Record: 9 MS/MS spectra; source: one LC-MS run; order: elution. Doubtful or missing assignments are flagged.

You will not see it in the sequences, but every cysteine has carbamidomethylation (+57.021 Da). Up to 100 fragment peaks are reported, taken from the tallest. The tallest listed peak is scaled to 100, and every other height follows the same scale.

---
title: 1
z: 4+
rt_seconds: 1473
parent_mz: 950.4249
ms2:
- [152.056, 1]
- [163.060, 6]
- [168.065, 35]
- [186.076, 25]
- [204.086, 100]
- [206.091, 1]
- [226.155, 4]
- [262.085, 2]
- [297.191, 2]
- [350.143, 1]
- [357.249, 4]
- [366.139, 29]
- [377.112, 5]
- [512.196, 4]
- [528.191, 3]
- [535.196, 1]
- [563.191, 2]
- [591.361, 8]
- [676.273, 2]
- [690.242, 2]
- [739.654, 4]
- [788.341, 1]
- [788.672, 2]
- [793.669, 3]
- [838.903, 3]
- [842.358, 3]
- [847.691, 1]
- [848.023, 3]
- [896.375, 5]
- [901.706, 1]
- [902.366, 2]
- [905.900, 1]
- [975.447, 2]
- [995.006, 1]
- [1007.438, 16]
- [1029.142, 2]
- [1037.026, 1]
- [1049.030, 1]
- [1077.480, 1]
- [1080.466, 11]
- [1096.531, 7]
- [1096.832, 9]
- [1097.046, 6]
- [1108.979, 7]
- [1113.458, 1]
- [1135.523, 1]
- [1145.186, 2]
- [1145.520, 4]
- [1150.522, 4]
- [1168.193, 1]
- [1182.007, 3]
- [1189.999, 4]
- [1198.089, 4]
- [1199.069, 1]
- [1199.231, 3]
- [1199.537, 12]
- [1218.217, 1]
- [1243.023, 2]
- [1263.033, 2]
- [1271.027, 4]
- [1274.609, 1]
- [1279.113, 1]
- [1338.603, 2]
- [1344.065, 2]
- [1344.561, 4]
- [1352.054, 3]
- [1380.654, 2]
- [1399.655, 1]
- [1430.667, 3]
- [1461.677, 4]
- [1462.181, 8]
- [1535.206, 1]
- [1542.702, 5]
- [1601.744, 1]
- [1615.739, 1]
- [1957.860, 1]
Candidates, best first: no reliable match

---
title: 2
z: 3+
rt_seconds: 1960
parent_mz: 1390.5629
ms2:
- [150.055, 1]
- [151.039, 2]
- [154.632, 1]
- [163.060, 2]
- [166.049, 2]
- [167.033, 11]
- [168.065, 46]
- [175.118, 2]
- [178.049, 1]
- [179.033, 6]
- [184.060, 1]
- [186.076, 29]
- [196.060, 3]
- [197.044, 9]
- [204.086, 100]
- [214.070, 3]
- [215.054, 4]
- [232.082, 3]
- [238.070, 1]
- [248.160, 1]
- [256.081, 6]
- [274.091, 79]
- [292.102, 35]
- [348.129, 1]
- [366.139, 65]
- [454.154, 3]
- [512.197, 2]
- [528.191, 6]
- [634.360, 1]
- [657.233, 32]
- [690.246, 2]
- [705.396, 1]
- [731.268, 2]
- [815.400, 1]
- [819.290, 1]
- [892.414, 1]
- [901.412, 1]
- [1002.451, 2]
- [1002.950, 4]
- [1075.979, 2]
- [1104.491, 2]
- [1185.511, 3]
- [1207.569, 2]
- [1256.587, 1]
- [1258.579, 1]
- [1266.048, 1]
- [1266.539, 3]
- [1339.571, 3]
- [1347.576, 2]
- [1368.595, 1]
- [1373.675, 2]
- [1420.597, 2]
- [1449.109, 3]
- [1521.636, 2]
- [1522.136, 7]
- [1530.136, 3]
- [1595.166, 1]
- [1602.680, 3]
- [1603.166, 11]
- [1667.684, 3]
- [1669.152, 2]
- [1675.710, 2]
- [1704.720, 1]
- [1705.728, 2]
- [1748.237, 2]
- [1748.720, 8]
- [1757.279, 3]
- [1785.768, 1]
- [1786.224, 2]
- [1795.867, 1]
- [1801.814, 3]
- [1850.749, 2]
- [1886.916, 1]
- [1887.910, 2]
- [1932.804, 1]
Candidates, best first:
  TAVNCSSDFDACLITK plus an N-glycan near 2368 Da; its composition is open	90%
Annotation: y2 (248.160), y5 (634.360), y6 (705.396), y11 (1256.587), ox HexNAc-2H2O (168.065), ox HexNAc-H2O (186.076), ox HexNAc (204.086), ox NeuAc-H2O (274.091), ox NeuAc (292.102), ox HexHexNAc (366.139), ox HexHexNAcFuc (512.197), ox Hex2HexNAc (528.191), ox HexHexNAcNeuAc (657.233), Y0²⁺ (901.412), Y1²⁺ (1002.950), Y1+Fuc²⁺ (1075.979), Y2²⁺ (1104.491), Y3²⁺ (1185.511), Y4²⁺ (1266.539), Y5²⁺ (1347.576), Y0 (1801.814)

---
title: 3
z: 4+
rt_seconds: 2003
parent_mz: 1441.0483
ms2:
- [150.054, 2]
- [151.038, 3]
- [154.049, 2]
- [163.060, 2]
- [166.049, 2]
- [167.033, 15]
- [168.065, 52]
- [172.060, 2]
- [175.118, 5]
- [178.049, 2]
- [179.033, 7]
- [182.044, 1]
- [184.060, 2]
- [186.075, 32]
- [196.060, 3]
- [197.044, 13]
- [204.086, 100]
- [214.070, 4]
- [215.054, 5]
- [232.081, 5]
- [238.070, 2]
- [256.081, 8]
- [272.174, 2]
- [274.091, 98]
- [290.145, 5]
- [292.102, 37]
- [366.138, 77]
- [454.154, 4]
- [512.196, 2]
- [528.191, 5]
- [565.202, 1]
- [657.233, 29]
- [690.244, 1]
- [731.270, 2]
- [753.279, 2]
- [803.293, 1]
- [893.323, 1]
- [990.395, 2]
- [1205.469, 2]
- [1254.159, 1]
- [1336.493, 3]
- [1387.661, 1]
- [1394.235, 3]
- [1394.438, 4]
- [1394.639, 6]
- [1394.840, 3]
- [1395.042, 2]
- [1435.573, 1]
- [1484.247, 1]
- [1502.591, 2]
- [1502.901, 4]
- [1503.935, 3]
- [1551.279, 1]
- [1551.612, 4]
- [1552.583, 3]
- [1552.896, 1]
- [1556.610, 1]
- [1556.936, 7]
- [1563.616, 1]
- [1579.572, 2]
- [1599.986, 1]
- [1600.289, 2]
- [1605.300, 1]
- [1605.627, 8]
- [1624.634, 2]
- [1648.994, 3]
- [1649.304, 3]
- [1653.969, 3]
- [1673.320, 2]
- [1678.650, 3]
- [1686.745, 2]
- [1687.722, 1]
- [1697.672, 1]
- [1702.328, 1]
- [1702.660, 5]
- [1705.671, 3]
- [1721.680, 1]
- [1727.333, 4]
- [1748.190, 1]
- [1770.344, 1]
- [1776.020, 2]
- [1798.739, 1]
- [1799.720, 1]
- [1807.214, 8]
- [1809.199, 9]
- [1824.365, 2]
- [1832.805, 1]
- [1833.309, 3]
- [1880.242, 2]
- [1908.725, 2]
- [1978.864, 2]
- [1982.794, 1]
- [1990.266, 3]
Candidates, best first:
  WLCDGDKDCADGADESIAAGCLYN(HexNAc4Hex5Fuc1NeuAc2)STCDDR	90%
Annotation: y1 (175.118), y2 (290.145), y4 (565.202), y6 (753.279), y13 (1502.591), b8 (990.395), b11 (1336.493), b14 (1579.572), b17 (1908.725), b28-NH3²⁺ (1552.583), a2 (272.174), ox HexNAc-2H2O (168.065), ox HexNAc-H2O (186.075), ox HexNAc (204.086), ox NeuAc-H2O (274.091), ox NeuAc (292.102), ox HexHexNAc (366.138), ox HexHexNAcFuc (512.196), ox Hex2HexNAc (528.191), ox HexHexNAcNeuAc (657.233), Y0²⁺ (1705.671), Y1²⁺ (1807.214), Y1+Fuc²⁺ (1880.242)

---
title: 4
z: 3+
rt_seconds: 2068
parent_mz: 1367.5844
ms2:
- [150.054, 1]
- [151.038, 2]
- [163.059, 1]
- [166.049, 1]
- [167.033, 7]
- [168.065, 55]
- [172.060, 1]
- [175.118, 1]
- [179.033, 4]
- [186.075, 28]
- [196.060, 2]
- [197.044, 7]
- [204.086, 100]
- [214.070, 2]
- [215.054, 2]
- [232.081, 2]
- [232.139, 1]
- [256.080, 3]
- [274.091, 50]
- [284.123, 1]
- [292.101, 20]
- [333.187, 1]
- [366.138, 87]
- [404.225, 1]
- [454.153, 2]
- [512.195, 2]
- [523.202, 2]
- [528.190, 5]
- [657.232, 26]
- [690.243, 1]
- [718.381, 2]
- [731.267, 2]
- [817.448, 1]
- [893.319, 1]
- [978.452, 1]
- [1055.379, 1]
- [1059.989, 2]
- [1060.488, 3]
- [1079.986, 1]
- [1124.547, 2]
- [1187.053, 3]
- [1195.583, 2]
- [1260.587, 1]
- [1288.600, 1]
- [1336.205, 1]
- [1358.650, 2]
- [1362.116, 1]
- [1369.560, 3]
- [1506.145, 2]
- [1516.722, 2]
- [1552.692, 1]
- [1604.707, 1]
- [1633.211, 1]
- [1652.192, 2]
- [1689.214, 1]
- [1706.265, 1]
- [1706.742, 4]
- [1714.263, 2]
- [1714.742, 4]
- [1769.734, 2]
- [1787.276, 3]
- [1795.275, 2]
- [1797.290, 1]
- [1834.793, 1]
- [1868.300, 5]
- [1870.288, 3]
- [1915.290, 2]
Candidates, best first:
  ITPNNNGTYACFVSNLATGR carrying about 1931 Da of N-glycan of unsettled composition	90%
Annotation: y1 (175.118), y2 (232.139), y3 (333.187), y4 (404.225), y7 (718.381), y8 (817.448), y10 (1124.547), y11 (1195.583), y12 (1358.650), y14 (1516.722), y18²⁺ (978.452), ox HexNAc-2H2O (168.065), ox HexNAc-H2O (186.075), ox HexNAc (204.086), ox HexHexNAc (366.138), ox HexHexNAcFuc (512.195), ox Hex2HexNAc (528.190), Y1²⁺ (1187.053), Y2²⁺ (1288.600)

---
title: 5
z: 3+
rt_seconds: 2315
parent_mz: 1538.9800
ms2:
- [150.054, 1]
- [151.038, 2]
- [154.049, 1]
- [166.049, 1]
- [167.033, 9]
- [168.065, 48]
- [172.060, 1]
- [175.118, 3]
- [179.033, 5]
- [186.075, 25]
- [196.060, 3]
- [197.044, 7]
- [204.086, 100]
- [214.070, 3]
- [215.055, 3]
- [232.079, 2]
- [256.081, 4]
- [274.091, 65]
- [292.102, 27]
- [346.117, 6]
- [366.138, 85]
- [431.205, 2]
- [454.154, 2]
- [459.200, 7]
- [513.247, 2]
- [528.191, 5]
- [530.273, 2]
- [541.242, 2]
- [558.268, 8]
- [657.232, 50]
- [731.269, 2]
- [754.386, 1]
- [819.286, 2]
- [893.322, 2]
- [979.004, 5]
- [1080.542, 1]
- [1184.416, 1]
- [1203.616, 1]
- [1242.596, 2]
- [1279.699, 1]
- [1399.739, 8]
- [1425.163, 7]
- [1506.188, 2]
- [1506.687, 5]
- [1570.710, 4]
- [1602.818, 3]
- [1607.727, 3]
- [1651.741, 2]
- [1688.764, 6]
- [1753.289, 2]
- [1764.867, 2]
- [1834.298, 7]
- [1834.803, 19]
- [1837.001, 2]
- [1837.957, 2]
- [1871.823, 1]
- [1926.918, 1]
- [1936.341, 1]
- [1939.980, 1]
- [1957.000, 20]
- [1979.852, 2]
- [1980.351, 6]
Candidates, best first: unassigned

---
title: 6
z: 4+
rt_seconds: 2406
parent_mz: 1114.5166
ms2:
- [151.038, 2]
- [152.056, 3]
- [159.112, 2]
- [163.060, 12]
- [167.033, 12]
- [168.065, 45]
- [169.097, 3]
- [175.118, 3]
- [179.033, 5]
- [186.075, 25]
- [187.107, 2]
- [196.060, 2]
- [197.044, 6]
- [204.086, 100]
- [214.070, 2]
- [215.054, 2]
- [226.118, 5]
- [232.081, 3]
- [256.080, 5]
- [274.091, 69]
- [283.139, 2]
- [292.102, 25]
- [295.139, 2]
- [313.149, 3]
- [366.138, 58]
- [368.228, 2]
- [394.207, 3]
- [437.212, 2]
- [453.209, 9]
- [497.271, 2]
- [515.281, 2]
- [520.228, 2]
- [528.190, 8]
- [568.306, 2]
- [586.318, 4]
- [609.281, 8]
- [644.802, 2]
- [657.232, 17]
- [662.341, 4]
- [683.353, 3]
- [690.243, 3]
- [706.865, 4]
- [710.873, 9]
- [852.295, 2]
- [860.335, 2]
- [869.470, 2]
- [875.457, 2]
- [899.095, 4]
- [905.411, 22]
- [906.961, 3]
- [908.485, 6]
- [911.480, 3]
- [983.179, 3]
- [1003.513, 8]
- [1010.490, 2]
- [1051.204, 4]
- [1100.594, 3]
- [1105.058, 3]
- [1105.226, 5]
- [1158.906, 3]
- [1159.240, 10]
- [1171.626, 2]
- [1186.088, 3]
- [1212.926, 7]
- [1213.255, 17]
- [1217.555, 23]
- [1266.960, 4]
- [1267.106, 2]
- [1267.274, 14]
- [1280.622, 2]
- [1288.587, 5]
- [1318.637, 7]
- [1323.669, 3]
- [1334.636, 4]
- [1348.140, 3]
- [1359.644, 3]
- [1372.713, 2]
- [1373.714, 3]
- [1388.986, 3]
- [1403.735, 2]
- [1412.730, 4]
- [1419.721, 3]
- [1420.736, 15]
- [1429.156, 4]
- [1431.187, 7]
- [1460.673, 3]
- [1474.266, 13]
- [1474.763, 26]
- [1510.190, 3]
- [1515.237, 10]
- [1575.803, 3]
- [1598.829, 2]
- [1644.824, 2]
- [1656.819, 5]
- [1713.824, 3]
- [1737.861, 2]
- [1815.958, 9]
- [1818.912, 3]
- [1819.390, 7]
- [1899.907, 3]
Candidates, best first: not identified

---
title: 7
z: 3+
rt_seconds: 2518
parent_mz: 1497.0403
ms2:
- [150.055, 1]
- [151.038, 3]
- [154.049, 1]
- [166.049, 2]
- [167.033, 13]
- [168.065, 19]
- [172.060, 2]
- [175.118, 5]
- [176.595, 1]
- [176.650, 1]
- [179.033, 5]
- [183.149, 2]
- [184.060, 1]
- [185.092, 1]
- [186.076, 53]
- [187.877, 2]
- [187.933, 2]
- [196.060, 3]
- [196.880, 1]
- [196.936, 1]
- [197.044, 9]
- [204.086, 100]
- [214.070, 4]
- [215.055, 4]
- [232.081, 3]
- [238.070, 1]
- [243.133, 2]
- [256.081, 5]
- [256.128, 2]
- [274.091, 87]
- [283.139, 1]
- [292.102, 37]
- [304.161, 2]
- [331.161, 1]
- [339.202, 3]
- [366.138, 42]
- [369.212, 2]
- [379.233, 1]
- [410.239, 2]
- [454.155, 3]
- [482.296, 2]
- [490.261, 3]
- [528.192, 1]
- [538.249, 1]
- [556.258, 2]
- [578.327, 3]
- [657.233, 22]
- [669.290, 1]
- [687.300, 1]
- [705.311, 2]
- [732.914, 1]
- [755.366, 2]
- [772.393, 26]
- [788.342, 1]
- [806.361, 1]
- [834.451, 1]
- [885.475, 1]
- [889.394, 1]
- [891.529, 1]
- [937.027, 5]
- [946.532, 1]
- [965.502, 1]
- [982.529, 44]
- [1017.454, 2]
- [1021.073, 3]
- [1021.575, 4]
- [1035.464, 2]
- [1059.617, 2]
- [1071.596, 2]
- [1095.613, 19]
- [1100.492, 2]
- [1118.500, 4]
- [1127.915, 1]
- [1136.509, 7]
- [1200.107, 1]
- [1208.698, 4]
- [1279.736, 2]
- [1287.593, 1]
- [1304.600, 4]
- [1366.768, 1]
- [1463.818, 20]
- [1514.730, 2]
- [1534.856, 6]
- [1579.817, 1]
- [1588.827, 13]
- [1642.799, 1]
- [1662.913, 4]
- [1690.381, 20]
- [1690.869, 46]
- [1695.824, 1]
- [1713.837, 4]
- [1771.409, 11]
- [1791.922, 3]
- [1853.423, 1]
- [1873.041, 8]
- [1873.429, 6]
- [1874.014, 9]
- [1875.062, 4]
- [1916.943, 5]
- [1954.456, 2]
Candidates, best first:
  IEETTMTTQTPAPIQAPSAILPLPGQSVER, carrying O-linked sugar of composition HexNAc2Hex2NeuAc2 (+1312.455 Da) at an undetermined site	90%
Annotation: y1 (175.118), y2 (304.161), y4 (490.261), y7 (772.393), y8 (885.475), y9 (982.529), y10 (1095.613), y11 (1208.698), y12 (1279.736), y13 (1366.768), y14 (1463.818), y15 (1534.856), y16 (1662.913), y18 (1873.041), y18²⁺ (937.027), y20²⁺ (1021.073), y21²⁺ (1071.596), b2 (243.133), b6 (705.311), b7 (806.361), b9 (1035.464), b10 (1136.509), b12 (1304.600), b14 (1514.730), b15 (1642.799), b16 (1713.837), y7-NH3 (755.366), y9-NH3 (965.502), b5-H2O (556.258), b6-H2O (687.300), b7-H2O (788.342), b8-H2O (889.394), b9-H2O (1017.454), b10-H2O (1118.500), b16-H2O (1695.824), ox HexNAc-2H2O (168.065), ox HexNAc-H2O (186.076), ox HexNAc (204.086), ox NeuAc-H2O (274.091), ox NeuAc (292.102), ox HexHexNAc (366.138), ox Hex2HexNAc (528.192), ox HexHexNAcNeuAc (657.233), Y0²⁺ (1588.827), internal PS (185.092), internal APS (256.128), internal PGQ (283.139), internal TTQ (331.161), internal PIQ (339.202), internal PSAI (369.212), internal PAPI (379.233), internal APIQ (410.239), internal PSAIL (482.296), internal PAPIQA (578.327), y20²⁺ iso1 (1021.575)

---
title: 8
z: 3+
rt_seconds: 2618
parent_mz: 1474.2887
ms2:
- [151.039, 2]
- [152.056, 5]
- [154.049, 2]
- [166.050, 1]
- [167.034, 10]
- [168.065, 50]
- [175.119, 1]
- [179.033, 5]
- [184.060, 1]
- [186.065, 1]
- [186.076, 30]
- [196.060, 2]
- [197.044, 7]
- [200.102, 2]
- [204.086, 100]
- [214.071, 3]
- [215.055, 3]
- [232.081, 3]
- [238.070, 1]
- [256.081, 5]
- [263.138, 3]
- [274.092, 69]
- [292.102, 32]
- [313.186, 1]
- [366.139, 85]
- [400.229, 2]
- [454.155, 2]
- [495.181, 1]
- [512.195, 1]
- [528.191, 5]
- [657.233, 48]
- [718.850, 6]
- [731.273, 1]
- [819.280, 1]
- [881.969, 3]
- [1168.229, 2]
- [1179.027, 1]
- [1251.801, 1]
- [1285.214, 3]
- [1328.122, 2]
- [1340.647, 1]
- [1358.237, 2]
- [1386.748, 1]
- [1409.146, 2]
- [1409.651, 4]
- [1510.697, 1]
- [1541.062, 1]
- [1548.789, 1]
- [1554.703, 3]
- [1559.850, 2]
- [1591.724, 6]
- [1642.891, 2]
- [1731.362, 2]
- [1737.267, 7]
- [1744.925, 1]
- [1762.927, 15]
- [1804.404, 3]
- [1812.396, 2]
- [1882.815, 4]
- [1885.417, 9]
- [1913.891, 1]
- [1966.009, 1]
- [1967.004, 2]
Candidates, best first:
  AQLLQGLGFNLTER, glycosylated (about 2861 Da of glycan, composition uncertain)	90%
Annotation: y1 (175.119), b2 (200.102), b3 (313.186), ox HexNAc-2H2O (168.065), ox HexNAc-H2O (186.076), ox HexNAc (204.086), ox NeuAc-H2O (274.092), ox NeuAc (292.102), ox HexHexNAc (366.139), ox Hex2HexNAc (528.191), ox HexHexNAcNeuAc (657.233), Y1²⁺ (881.969), Y0 (1559.850), Y1 (1762.927), Y2 (1966.009), Y2 iso1 (1967.004)

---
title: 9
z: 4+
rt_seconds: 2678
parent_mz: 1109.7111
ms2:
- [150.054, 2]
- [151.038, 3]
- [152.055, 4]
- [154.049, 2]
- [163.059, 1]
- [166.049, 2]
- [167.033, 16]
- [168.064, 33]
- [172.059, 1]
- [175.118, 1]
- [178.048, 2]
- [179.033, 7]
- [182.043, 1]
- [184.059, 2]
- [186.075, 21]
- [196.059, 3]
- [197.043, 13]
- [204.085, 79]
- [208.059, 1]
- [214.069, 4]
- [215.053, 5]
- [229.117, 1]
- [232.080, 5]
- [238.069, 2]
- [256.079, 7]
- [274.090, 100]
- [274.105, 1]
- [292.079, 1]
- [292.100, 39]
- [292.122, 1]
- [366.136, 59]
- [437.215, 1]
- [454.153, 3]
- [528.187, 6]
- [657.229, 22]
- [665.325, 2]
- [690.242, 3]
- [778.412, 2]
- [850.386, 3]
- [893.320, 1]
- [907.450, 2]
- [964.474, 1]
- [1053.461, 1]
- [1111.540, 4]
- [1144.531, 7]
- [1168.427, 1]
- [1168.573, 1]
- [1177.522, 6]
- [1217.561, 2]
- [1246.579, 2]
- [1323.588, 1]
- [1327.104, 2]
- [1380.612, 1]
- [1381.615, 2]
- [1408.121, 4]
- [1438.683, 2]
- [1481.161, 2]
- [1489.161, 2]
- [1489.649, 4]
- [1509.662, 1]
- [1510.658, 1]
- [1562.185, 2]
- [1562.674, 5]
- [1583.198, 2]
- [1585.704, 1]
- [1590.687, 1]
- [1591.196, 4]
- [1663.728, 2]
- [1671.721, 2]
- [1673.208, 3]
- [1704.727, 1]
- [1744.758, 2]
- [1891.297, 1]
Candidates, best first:
  LDAFFALEGFPTEPN(HexNAc4Hex5Fuc1NeuAc2)SSSR	90%
Annotation: y1 (175.118), b2 (229.117), b6 (665.325), b7 (778.412), b8 (907.450), b9 (964.474), b10 (1111.540), b13 (1438.683), ox HexNAc-2H2O (168.064), ox HexNAc-H2O (186.075), ox HexNAc (204.085), ox NeuAc-H2O (274.090), ox NeuAc (292.100), ox HexHexNAc (366.136), ox Hex2HexNAc (528.187), ox HexHexNAcNeuAc (657.229), Y1²⁺ (1144.531), Y1+Fuc²⁺ (1217.561), Y3²⁺ (1327.104), Y4²⁺ (1408.121), Y5²⁺ (1489.161), internal AFFA (437.215)

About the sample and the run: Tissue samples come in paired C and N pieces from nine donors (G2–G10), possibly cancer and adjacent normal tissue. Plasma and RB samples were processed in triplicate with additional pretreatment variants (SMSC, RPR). The peptides result from digestion with trypsin. Fragmentation was done with HCD.